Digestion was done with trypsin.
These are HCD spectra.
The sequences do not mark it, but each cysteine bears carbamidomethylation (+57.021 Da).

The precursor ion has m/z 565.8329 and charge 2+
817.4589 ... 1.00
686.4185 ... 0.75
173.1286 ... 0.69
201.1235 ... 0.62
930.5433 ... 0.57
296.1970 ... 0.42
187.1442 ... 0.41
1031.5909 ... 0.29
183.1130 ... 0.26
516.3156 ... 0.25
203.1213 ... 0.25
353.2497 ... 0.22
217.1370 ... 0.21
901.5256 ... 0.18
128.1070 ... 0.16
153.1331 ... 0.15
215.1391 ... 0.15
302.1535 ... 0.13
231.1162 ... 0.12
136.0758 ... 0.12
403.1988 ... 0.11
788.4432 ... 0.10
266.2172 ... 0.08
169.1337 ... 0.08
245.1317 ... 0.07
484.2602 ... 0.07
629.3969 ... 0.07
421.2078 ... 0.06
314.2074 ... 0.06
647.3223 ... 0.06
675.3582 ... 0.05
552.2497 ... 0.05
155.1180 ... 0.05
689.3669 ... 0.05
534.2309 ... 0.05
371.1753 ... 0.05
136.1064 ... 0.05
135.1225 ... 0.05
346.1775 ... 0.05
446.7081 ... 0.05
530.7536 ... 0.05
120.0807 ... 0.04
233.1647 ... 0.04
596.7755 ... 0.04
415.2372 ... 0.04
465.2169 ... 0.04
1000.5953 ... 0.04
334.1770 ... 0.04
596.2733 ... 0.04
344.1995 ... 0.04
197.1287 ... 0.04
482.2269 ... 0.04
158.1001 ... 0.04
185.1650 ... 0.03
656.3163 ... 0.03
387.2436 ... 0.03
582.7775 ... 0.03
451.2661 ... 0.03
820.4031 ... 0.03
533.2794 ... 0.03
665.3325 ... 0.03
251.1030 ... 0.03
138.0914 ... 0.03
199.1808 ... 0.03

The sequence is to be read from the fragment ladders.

Precursor m/z 565.8329, charge 2+, neutral mass 1129.651 Da.

From the C-terminus, the y series, with water plus one proton (19.018) as its origin:
y1 153.1331: +134.1153 = K(+6.02)
y2 266.2172: +113.0841 = L/I
y3 353.2497: +87.0325 = S
y4 516.3156: +163.0659 = Y
y5 629.3969: +113.0813 = L/I
y6 686.4185: +57.0216 = G
y7 817.4589: +131.0404 = M
y8 930.5433: +113.0844 = L/I
y9 1031.5909: +101.0476 = T
Last y ion to MH+: 99.07 = V

b ions in order from the N-terminus, measured from a proton (1.007):
b2 201.1235: +200.1162 = possibly L/I + S, or T + V
b3 314.2074: +113.0839 = L/I

Answer: the peptide is VTIMGIYSIK[+6.0201], with calculated mass 1129.651 Da. These steps cannot tell L from I.

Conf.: 0.99
Peak annotations: 135.12 is y1-18; 136.08 is imm Y; 136.11 is y1-17; 153.13 is y1; 173.13 is a2; 183.11 is b2-18; 187.14 is int TI-28; 197.13 is int TI-18; 201.12 is b2; 215.14 is int TI; 217.14 is int IM-28; 245.13 is int IM; 251.10 is int YS; 266.22 is y2; 296.20 is b3-18; 302.15 is int IMG; 314.21 is b3; 334.18 is int GIY; 346.18 is int TIM; 353.25 is y3; 403.20 is int TIMG; 415.24 is int IMGI; 421.21 is int GIYS; 465.22 is int MGIY; 484.26 is b5-18; 516.32 is y4; 629.40 is y5; 686.42 is y6; 817.46 is y7; 930.54 is y8; 1031.59 is y9